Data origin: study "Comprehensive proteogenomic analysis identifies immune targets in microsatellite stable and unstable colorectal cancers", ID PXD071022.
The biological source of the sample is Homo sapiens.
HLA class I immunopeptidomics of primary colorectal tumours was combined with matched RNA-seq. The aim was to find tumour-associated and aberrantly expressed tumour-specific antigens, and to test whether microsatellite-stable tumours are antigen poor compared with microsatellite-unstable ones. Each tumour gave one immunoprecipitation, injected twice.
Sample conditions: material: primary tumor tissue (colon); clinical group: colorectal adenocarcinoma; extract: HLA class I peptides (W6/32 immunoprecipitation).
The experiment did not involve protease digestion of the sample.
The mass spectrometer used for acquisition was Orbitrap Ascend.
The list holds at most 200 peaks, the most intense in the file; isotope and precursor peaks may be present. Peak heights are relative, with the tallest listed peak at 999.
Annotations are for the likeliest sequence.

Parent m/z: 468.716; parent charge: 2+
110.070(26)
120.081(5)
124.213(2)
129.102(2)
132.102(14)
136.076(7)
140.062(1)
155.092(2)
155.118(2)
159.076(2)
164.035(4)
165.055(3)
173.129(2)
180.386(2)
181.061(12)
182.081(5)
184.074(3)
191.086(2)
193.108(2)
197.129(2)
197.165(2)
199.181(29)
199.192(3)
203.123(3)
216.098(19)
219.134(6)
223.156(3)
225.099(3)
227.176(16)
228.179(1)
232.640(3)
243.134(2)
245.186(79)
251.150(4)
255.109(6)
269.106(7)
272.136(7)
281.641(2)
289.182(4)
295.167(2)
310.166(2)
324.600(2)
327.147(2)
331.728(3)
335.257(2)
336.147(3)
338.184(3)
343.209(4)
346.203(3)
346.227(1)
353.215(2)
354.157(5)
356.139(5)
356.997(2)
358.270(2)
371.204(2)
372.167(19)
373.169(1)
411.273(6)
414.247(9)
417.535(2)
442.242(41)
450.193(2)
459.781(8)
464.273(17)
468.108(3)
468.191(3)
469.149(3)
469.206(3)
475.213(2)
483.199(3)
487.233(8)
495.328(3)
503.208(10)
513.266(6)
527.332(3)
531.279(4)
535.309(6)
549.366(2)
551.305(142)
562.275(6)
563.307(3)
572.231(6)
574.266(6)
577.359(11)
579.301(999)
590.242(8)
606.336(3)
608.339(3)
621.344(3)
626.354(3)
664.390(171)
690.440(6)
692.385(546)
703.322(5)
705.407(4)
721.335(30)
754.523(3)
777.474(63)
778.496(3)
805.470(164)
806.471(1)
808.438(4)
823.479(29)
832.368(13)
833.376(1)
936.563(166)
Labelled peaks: 132.102 (y1), 219.134 (y2), 487.233 (y4), 574.266 (y5), 721.335 (y6), 216.098 (b2), 450.193 (b4), 703.322 (y6-H2O), 832.368 (y7-NH3), 110.070 (Imm-H), 120.081 (Imm-F), 833.376 (y7-NH3 isotope)
Suggested sequence: SQFSHMSL (confidence 0.85); alternatively something unlisted (confidence 0.15)
Modifications: none | Formula: C40H61N11O13S | Calculated mass: 935.4171 Da | Explained intensity: 5% | Organism: Homo sapiens | Measured neutral mass: 935.417 Da | Stretches of unproven order: S1-Q2, H5-M6